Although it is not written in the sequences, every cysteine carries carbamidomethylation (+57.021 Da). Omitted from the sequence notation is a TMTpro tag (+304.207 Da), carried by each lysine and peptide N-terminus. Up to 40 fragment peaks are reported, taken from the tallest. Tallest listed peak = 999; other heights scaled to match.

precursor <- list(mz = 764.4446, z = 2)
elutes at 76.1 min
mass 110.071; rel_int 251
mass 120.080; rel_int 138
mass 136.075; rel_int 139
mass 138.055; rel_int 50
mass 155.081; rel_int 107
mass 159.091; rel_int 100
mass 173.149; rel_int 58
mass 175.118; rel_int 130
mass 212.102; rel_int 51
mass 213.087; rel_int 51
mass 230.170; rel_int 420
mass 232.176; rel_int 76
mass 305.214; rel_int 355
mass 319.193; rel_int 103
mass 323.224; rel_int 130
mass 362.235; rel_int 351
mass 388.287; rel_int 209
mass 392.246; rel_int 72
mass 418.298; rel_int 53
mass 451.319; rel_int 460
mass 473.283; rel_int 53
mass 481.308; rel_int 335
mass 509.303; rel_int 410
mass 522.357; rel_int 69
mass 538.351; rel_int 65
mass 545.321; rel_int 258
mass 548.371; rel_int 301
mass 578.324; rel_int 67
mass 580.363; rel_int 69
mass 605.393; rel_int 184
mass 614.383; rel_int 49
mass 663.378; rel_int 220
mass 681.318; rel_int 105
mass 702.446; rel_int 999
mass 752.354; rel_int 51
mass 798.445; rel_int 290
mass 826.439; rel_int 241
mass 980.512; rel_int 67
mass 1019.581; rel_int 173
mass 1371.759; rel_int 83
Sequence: GFPGYPGPK (confidence 0.99)
Precursor error: +0.3 ppm
Backbone bonds with an ion: 7 of 8
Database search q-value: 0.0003
From protein: Collagen alpha-3(VI) chain (Col6a3, E9PWQ3)
Measured neutral mass: 1526.875 Da
Order not shown by the fragments: P3-G4
Labelled peaks: imm. F = 120.080, imm. Y = 136.075, PG internal = 155.081, whole tag = 305.214, b1 = 362.235, y1 = 451.319, a2 = 481.308, b2 = 509.303, y2 = 548.371, y3 = 605.393, b4 = 663.378, y4 = 702.446, a5 = 798.445, b5 = 826.439, b7 = 980.512, y7 = 1019.581

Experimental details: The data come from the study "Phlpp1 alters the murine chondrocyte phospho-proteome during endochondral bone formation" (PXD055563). The origin of the sample is Mus musculus. Experimental condition: material: chondrocytes; extract: total protein (unenriched); fraction: 04. Proteins were cut into peptides with trypsin. Measurements were performed with Orbitrap Fusion Lumos as the instrument.